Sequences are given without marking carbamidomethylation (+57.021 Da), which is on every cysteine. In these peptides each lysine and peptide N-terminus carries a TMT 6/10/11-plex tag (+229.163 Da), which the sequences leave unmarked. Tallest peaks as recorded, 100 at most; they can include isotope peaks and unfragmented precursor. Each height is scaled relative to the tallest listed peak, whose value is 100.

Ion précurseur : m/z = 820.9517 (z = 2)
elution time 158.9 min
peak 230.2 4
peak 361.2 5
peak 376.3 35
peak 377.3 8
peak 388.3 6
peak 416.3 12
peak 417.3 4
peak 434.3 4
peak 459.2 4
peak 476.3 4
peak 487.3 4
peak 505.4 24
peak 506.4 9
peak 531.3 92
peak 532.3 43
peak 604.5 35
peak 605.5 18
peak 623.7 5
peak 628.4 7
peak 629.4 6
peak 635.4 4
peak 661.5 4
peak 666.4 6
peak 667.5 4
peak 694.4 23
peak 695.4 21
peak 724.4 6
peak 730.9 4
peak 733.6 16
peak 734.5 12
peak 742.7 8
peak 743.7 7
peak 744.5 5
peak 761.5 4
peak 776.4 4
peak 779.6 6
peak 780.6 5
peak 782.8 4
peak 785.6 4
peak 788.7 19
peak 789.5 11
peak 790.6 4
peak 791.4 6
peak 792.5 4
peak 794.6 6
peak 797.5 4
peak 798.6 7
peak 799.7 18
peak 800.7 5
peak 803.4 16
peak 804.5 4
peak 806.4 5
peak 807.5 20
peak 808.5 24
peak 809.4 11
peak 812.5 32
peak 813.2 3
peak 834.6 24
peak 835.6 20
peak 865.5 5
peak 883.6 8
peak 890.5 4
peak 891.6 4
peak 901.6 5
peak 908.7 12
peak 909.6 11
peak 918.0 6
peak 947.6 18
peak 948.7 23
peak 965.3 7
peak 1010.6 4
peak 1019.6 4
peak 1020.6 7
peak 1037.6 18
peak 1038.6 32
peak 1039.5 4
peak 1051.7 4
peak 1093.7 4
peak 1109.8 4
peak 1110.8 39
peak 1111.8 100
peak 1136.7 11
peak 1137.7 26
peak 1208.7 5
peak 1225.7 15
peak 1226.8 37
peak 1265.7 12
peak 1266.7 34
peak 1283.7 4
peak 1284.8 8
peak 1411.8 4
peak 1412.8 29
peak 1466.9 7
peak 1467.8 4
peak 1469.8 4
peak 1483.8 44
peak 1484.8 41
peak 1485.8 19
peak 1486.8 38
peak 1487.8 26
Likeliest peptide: WDYLTQ(+0.98)VEK (99%)
PTMs: deamidation on Q6
Molecular formula: C71[13C]8H119N13[15N]2O22
Calculated mass: 1639.8863 Da
Mass error: +1.5 ppm
Matched intensity: 37%
Backbone bonds with an ion: 8 of 8
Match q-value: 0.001
Protein match: Calcyclin-binding protein (CACYBP, Q9HB71)
Precursor neutral mass: 1639.889 Da
Residues the ladder does not order: none
Labelled peaks:
y1 376.3
y1 M+1 377.3
a1 388.3
b1 416.3
b1 M+1 417.3
y2-H2O 487.3
y2 505.4
y2 M+1 506.4
b2 531.3
b2 M+1 532.3
y3 604.5
y3 M+1 605.5
a3 666.4
b3 694.4
y4 733.6
b4 807.5
y5 834.6
b5-H2O 890.5
y6 947.6
b6-H2O 1019.6
b6-NH3 1020.6
b6 1037.6
y7-NH3 1093.7
y7 1110.8
b7 1136.7
y8-NH3 1208.7
y8 1225.7
b8 1265.7

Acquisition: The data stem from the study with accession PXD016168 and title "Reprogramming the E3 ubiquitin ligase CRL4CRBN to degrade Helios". Taxon: Homo sapiens. Recorded for this sample: run type: fraction series; strain: Jurkat; material: cells; health: T-cell acute lymphoblastic leukemia cell line; time: 4 hours; tmt channels: vehicle (DMSO) x3, ALV1 1 µM, ALV2 1 µM; fraction: 19. Protein cleavage by trypsin. Spectra were acquired by CID fragmentation; the instrument was Orbitrap Fusion Lumos. Expect fragment mass errors of up to 0.5 m/z.